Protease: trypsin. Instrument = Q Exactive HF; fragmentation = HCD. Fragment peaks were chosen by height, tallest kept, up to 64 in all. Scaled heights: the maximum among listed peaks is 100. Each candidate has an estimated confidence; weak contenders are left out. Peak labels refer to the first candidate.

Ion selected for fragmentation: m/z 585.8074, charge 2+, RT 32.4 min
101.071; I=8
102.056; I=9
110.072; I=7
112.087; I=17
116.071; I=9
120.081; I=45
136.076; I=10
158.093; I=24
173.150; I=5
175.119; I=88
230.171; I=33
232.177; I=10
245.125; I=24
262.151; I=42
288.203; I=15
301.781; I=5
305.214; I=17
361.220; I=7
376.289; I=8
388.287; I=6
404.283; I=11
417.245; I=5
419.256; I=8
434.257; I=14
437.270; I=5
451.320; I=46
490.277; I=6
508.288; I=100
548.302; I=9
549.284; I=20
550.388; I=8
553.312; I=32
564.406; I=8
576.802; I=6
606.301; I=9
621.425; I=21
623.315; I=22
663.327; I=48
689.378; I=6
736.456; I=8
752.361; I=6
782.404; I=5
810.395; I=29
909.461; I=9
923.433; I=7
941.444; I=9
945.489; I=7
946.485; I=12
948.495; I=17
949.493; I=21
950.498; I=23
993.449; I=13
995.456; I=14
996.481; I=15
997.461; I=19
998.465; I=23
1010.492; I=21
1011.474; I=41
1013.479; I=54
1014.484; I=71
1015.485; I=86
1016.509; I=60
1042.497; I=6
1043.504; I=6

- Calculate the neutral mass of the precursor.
  Neutral mass: 1169.600 Da; formula: (m/z − 1.00728) × 2.

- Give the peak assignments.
  imm(E) = 102.056, imm(R-NH3) = 112.087, imm(F) = 120.081, y1-NH3 = 158.093, y1 = 175.119, y2-NH3 = 245.125, y2 = 262.151, intact tag = 305.214, y3 = 361.220, b1 = 419.256, y4-H2O = 490.277, y4 = 508.288, b2 = 548.302, prec-H2O++ = 576.802, y5 = 623.315, b3 = 663.327, y6 = 752.361, a4 = 782.404, b4 = 810.395, b5 = 909.461

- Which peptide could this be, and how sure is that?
  (tmtpro)-NEDFVSR 99%

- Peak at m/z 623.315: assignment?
  m/z 623.315 is due to y5, that is, the last 5 residues (DFVSR), charge 1+.